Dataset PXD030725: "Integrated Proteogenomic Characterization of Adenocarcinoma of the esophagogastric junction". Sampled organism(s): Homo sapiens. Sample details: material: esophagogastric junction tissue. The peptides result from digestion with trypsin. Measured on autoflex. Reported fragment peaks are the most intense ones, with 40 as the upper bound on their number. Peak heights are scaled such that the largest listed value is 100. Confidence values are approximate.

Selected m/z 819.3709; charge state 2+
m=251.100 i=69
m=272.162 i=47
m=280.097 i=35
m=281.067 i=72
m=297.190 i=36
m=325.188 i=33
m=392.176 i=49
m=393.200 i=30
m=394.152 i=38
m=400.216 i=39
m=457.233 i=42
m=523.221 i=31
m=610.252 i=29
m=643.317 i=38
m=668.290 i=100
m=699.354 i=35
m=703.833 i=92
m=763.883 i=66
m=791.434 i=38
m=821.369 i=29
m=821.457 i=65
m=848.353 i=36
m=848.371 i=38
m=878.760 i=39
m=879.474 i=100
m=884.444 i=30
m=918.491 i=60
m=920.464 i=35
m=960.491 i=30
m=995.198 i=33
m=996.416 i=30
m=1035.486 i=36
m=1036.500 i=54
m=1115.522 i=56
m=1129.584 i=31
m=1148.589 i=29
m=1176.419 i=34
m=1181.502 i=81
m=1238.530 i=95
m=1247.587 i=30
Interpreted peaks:
  400.216 y4
  457.233 y5
  643.317 y6
  1115.522 y10
  392.176 b3
  523.221 b4
  610.252 b5
  848.353 b7
  1181.502 b9
  1238.530 b10
  668.290 b11++
  251.100 a2
Peptide candidates: {"DYLMSTHFWGPVAN": "almost certain"}
Calculated monoisotopic mass: 1636.7344 Da
Mass error: -4.4 ppm
Backbone bonds with an ion: 8 of 13
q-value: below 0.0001
Taxon: Homo sapiens
Neutral mass: 1636.727 Da
Specificity: one end was not made by the enzyme
Order not fixed by the main ion series: D1-L3, T6-H7, V12-N14